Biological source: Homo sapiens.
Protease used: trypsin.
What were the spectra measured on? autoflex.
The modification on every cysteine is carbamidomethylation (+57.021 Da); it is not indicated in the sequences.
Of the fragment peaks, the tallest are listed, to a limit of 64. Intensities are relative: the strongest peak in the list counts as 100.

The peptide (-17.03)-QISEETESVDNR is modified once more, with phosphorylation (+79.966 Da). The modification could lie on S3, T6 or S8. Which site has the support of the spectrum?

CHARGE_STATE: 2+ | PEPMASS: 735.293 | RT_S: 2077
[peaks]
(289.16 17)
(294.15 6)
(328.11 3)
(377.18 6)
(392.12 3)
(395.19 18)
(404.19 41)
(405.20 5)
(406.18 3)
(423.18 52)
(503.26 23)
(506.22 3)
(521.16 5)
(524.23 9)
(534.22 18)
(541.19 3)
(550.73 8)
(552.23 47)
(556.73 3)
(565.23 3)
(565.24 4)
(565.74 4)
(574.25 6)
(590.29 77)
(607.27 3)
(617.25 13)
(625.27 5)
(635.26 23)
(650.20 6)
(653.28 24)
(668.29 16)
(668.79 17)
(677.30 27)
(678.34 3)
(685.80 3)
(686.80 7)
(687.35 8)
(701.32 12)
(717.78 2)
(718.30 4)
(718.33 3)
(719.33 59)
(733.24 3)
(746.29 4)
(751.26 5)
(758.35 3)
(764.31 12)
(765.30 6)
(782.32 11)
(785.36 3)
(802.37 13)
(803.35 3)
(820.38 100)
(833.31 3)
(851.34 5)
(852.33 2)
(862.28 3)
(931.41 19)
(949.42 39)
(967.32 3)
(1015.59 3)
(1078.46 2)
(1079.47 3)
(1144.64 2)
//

The modification resides on S3; written in full, (-17.03)-QIS(+79.97)EETESVDNR. The signal assigned to b5 at 650.20, y7 at 820.38 and y8 at 949.42 is compatible with S3 and not with T6. A fit to y5 at 590.29, y6 at 719.33 and y7 at 820.38 is obtained with S3 and not with S8.

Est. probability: 0.99
Fragment ions: y2 at 289.16, b3 at 392.12, y3 at 404.19, b4-H3PO4 at 423.18, y4 at 503.26, b4 at 521.16, b5-H3PO4 at 552.23, y10-H3PO4²⁺ at 574.25, y5 at 590.29, b5 at 650.20, b6-H3PO4 at 653.28, y6-H2O at 701.32, y6 at 719.33, b6-H2O at 733.24, b6 at 751.26, b7-H3PO4 at 782.32, y7-H2O at 802.37, y7-NH3 at 803.35, y7 at 820.38, b7-H2O at 862.28, y8-H2O at 931.41, y8 at 949.42, b8 at 967.32, y9 at 1078.46